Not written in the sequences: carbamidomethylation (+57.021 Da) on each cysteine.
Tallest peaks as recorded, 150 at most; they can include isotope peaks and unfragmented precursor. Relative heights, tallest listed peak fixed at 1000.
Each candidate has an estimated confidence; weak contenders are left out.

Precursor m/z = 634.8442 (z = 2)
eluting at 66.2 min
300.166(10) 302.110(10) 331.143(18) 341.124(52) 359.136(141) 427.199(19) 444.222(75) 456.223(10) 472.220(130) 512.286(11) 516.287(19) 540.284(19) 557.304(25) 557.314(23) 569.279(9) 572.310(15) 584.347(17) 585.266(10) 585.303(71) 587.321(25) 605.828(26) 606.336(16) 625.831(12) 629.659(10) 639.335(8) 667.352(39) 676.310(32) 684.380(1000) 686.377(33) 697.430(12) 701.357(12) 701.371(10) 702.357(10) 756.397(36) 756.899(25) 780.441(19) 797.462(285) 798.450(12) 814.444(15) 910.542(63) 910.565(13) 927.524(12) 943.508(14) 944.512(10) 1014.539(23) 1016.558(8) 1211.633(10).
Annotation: 331.14 a3, 341.12 b3-H2O, 359.14 b3, 444.22 a4, 472.22 b4, 516.29 y4, 557.30 a5, 585.30 b5, 587.32 y5, 625.83 precursor-H2O 2+, 667.35 y6-NH3, 684.38 y6, 780.44 y7-NH3, 797.46 y7, 910.54 y8, 1211.63 y10
Sequences that fit:
1) GDWLLPANQVR (prob. 0.99)
Elemental formula: C57H89N17O16 | Intensity explained: 80% | Cleavages seen: 6 of 10 | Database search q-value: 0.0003 | Observed mass: 1267.674 Da | Residues the ladder does not order: D2-W3, N8-R11

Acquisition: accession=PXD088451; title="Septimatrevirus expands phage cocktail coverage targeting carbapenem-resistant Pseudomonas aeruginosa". The digestion used trypsin. For these measurements the instrument was timsTOF HT.